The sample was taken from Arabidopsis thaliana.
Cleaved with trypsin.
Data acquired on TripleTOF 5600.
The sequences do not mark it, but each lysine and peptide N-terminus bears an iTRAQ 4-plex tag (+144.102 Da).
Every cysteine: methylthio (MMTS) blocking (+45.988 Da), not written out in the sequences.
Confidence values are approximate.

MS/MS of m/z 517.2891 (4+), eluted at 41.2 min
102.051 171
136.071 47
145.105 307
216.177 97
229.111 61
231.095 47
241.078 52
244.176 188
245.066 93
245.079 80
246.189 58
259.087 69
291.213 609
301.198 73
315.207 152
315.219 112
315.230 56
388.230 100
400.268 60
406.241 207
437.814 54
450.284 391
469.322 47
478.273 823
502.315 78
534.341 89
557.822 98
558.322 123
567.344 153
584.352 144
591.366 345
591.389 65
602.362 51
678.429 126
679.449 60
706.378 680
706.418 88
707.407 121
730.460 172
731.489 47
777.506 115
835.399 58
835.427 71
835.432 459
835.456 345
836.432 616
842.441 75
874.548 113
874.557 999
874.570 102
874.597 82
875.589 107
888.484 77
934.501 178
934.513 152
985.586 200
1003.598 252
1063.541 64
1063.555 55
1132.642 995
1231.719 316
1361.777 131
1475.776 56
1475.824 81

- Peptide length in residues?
  Length: 14 residues.

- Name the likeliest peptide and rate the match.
  #1 VAYIDEVEEPVKDK, probability 99%

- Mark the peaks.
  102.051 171 n/a
136.071 47 n/a
145.105 307 n/a
216.177 97 n/a
229.111 61 n/a
231.095 47 n/a
241.078 52 n/a
244.176 188 b1+
245.066 93 n/a
245.079 80 n/a
246.189 58 n/a
259.087 69 n/a
291.213 609 y1+
301.198 73 n/a
315.207 152 n/a
315.219 112 b2+
315.230 56 n/a
388.230 100 y2-H2O+
400.268 60 n/a
406.241 207 y2+
437.814 54 n/a
450.284 391 a3+
469.322 47 int(PVK)
478.273 823 b3+
502.315 78 y6++
534.341 89 n/a
557.822 98 y7-H2O++
558.322 123 y7-NH3++
567.344 153 n/a
584.352 144 int(PVKD)
591.366 345 b4+
591.389 65 n/a
602.362 51 n/a
678.429 126 y3+
679.449 60 n/a
706.378 680 b5+
706.418 88 n/a
707.407 121 n/a
730.460 172 n/a
731.489 47 n/a
777.506 115 y4+
835.399 58 n/a
835.427 71 n/a
835.432 459 b6+
835.456 345 n/a
836.432 616 n/a
842.441 75 n/a
874.548 113 n/a
874.557 999 y5+
874.570 102 n/a
874.597 82 n/a
875.589 107 n/a
888.484 77 b13++
934.501 178 b7+
934.513 152 n/a
985.586 200 y6-H2O+
1003.598 252 y6+
1063.541 64 b8+
1063.555 55 n/a
1132.642 995 y7+
1231.719 316 y8+
1361.777 131 n/a
1475.776 56 y10+
1475.824 81 n/a

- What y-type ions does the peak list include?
  y1, y2, y3, y4, y5, y6, y7, y8 and y10.